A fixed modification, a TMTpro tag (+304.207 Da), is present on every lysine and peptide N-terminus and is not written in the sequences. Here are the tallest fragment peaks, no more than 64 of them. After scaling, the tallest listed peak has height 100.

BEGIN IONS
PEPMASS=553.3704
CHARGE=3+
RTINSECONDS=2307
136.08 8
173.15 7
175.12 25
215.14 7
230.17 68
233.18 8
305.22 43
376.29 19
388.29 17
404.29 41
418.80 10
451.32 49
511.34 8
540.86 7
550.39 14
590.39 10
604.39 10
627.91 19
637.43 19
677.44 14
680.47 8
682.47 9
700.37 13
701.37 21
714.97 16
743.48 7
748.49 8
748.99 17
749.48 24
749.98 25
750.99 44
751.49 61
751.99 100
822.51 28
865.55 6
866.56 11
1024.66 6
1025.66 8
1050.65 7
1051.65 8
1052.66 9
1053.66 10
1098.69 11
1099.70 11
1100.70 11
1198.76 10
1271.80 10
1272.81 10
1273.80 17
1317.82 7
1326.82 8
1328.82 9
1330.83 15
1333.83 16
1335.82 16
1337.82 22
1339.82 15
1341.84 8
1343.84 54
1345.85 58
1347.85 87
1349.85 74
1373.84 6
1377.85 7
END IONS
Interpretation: VKANSVK
Estimated confidence: 99%
Not ruled out: n/a
Chemical formula: C56[13C]21H135N13[15N]6O19; Theoretical neutral mass: 1657.0708 Da; Mass error: +11.2 ppm; Taxon: Mus musculus; Precursor neutral mass: 1657.089 Da; Order not fixed by the main ion series: A3-N4
Peaks accounted for: tag ion (305.22); a1+ (376.29); b1+ (404.29); b2++ (418.80); y1+ (451.32); b4++ (511.34); y2+ (550.39); b6++ (604.39); y6++ (627.91); y3+ (637.43); y5+ (822.51)

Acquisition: Sample origin: Mus musculus. Sample conditions: run type: fraction series; material: neocortex; fraction: basic pH fraction 30. Proteolysis: trypsin. The peptide ions were fragmented by HCD; the mass spectrometer was Orbitrap Exploris 480.